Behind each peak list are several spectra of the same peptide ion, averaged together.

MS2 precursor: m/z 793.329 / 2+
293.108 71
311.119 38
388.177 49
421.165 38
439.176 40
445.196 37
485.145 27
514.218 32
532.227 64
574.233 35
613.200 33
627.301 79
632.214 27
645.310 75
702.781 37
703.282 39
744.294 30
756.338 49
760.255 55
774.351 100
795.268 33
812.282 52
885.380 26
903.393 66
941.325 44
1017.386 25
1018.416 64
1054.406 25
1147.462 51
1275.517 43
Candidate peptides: {"TSQAGSLEEDEQEY": 0.99}
Theoretical neutral mass: 1584.6427 Da; Share of listed intensity explained: 75%; Bond coverage: 9 of 13; Order taken from the database: T1-A4, E13-Y14
Peak identities:
311.119 → y2+ +EY
439.176 → y3+ +Q
812.282 → y6+ +EDE
941.325 → y7+ +E
1054.406 → y8+ +L
388.177 → b4+
445.196 → b5+ +G
532.227 → b6+ +S
645.310 → b7+ +L
774.351 → b8+ +E
903.393 → b9+ +E
1018.416 → b10+ +D
1147.462 → b11+ +E
1275.517 → b12+ +Q
293.108 → y2-H2O+
421.165 → y3-H2O+
514.218 → b6-H2O+
627.301 → b7-H2O+
756.338 → b8-H2O+
885.380 → b9-H2O+

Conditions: The sample derives from Zea mays. Fragmentation: CID.